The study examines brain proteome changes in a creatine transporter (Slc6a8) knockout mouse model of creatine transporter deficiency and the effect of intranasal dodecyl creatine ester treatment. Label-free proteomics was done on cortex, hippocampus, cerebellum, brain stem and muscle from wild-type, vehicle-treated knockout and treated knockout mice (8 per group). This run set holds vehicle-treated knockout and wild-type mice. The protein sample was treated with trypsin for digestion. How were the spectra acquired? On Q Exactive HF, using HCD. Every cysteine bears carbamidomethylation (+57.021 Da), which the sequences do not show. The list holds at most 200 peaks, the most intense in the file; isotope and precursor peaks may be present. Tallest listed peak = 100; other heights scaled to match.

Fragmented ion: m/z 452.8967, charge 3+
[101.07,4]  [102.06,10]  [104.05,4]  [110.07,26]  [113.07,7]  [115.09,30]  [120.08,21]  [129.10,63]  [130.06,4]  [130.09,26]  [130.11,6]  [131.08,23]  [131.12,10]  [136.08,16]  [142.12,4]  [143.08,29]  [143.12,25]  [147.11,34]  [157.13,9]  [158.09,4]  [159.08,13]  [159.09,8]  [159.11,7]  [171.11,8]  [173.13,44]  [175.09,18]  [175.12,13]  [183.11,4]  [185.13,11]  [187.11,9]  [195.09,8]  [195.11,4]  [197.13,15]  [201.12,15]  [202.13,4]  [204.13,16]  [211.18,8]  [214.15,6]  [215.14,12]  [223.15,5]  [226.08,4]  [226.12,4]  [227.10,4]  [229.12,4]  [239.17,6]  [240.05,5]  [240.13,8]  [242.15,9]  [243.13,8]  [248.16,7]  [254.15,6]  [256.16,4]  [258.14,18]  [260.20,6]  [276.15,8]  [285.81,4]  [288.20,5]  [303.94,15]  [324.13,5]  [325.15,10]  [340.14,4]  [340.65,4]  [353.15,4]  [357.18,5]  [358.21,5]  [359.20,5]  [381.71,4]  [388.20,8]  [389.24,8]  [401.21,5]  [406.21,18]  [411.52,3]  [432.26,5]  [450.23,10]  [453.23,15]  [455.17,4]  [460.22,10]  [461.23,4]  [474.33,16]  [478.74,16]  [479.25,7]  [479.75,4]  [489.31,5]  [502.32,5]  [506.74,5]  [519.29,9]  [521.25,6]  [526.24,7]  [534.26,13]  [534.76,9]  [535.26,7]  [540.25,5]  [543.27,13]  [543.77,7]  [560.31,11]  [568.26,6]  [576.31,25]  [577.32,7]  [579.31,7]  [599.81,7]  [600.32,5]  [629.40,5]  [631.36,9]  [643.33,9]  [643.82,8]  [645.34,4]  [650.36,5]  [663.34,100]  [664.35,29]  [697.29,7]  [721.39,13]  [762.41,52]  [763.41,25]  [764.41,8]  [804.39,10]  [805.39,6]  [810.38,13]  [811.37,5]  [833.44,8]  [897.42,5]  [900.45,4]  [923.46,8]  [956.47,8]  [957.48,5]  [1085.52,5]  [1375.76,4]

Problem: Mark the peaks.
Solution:
147.11  y1+ +K
276.15  y2+ +E
389.24  y3+ +L
502.32  y4+ +I
631.36  y5+ +E
762.41  y6+ +M
381.71  y6++
450.23  y7++ +H
956.47  y8+ +G
478.74  y8++
1085.52  y9+ +E
543.27  y9++
599.81  y10++ +L
643.33  y11++ +S
159.08  b2+ +AS
129.10  y1-H2O+
130.09  y1-NH3+
258.14  y2-H2O+
534.26  y9-H2O++
254.15  b3-H2O+
131.08  a2+
455.17  EGHM internal
102.06  imm(E)
104.05  imm(M)
110.07  imm(H)
130.11  y1-H2O+ isotope
479.25  y8++ isotope
479.75  y8++ 2nd isotope
534.76  y9-H2O++ isotope
535.26  y9-H2O++ 2nd isotope
543.77  y9++ isotope
763.41  y6+ isotope
957.48  y8+ isotope

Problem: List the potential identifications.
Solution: ASLEGHMEILEK 90%

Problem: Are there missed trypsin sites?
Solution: Zero missed sites.

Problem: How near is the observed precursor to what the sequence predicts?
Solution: Theory gives m/z 452.8991; the error is then -5.3 ppm.

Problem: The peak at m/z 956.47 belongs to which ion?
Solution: The signal at m/z 956.47 corresponds to y8+, namely the last 8 residues (GHMEILEK), charge 1+.